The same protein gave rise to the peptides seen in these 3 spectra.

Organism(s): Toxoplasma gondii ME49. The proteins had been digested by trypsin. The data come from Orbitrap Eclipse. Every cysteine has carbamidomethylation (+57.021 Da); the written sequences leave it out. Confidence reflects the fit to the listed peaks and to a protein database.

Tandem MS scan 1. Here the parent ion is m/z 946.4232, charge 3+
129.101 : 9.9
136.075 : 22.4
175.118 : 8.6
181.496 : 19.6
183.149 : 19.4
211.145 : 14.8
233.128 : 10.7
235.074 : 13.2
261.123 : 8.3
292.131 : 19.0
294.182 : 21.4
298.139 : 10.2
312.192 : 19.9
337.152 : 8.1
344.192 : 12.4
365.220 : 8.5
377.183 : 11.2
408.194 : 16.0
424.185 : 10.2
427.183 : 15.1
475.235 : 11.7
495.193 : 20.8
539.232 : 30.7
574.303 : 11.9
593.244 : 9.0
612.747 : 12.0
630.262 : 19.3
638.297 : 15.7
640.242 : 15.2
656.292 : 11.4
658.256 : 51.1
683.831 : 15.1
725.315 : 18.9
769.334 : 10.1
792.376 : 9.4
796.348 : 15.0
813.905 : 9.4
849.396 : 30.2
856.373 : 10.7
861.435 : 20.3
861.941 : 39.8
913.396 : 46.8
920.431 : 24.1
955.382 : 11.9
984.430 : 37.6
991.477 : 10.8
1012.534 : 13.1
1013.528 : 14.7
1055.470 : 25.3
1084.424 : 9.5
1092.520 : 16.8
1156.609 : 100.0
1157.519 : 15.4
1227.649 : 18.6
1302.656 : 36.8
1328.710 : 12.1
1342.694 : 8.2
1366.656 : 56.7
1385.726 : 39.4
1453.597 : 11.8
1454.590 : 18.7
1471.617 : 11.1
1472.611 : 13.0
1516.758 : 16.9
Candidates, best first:
  M[Oxidation]SPYYPAEETGASAPLTAAGSMVMGGM[Oxidation]K (confidence 95%)
Peaks accounted for: 1366.656 (y14), 658.256 (b5), 913.396 (y9), 984.430 (y10), 1302.656 (y14-CH4SO), 539.232 (y5), 849.396 (y9-CH4SO), 1055.470 (y11), 920.431 (y10-CH4SO), 136.075 (imm Y), 294.182 (internal PLT-H2O), 495.193 (b4), 312.192 (internal PLT), 630.262 (a5), 1454.590 (b14-H2O 13C), 1092.520 (y12-CH4SO), 408.194 (y4), 638.297 (y6), 640.242 (b5-H2O), 683.831 (y14 2+), 427.183 (internal PAEE), 235.074 (b2), 1472.611 (b14 13C), 344.192 (y4-CH4SO), 574.303 (y6-CH4SO), 955.382 (b8), 1453.597 (b14-H2O), 475.235 (y5-CH4SO), 1471.617 (b14), 991.477 (y11-CH4SO), 856.373 (y8), 298.139 (internal PAE), 424.185 (internal PYY), 769.334 (y7), 129.101 (y1-H2O), 1084.424 (b9), 792.376 (y8-CH4SO)

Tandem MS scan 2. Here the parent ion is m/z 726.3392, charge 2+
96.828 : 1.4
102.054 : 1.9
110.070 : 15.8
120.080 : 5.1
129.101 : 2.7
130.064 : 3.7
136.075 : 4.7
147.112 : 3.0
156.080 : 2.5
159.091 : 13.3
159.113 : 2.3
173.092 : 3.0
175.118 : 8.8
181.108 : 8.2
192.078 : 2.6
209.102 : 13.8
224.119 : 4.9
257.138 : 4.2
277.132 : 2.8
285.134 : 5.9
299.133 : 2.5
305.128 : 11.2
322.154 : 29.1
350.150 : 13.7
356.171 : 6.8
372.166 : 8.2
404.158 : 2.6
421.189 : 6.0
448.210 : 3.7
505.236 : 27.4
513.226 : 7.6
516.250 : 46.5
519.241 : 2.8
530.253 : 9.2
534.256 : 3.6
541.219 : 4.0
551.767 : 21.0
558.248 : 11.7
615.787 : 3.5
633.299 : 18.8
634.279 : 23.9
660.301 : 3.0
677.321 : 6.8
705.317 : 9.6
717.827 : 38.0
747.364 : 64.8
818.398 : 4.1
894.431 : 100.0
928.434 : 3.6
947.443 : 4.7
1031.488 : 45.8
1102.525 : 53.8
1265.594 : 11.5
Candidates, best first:
  WYAHFLEGGSER (confidence 99%)
Peaks accounted for: 894.431 (y8), 747.364 (y7), 1102.525 (y10), 516.250 (y9 2+), 1031.488 (y9), 717.827 (precursor-NH3 2+), 322.154 (a2), 505.236 (y5), 634.279 (y6), 551.767 (y10 2+), 633.299 (y11 2+), 110.070 (imm H), 209.102 (internal AH), 350.150 (b2), 159.091 (imm W), 558.248 (b4), 1265.594 (y11), 705.317 (b5), 530.253 (a4), 175.118 (y1), 372.166 (internal YAH), 181.108 (internal AH-CO), 356.171 (internal AHF), 677.321 (a5), 421.189 (b3), 285.134 (internal HF), 120.080 (imm F), 947.443 (b7), 136.075 (imm Y), 257.138 (internal HF-CO), 818.398 (b6), 448.210 (y4), 102.054 (imm E)

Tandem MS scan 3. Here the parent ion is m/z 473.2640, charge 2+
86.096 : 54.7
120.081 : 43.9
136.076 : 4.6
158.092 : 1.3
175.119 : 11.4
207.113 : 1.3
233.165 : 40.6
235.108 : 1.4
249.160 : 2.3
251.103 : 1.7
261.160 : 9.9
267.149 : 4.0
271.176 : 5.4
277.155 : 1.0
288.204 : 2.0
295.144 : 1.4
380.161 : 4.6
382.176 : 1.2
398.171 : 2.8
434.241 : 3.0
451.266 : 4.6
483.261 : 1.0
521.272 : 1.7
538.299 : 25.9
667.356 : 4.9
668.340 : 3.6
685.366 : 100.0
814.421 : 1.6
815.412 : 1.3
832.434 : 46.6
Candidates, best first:
  IFFSYIR (confidence 99%)
Peaks accounted for: 685.366 (y5), 86.096 (imm L/I), 832.434 (y6), 120.081 (imm F), 233.165 (a2), 538.299 (y4), 175.119 (y1), 261.160 (b2), 271.176 (y2-NH3), 667.356 (y5-H2O), 380.161 (internal FSY-H2O), 451.266 (y3), 136.076 (imm Y), 267.149 (internal FF-CO), 668.340 (y5-NH3), 434.241 (y3-NH3), 398.171 (internal FSY), 249.160 (internal YI-CO), 288.204 (y2), 251.103 (internal SY), 521.272 (y4-NH3), 814.421 (y6-H2O), 235.108 (internal FS), 295.144 (internal FF), 158.092 (y1-NH3), 815.412 (y6-NH3), 207.113 (internal FS-CO), 382.176 (internal FFS), 277.155 (internal YI)

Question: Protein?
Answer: Glideosome-associated protein with multiple-membrane spans GAPM3 (TGME49_271970, S8G9V3).

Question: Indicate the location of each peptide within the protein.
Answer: WYAHFLEGGSER (154-165), IFFSYIR (166-172), MSPYYPAEETGASAPLTAAGSMVMGGMK (276-303).

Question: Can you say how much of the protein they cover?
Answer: 47 of 310 residues; coverage 15%.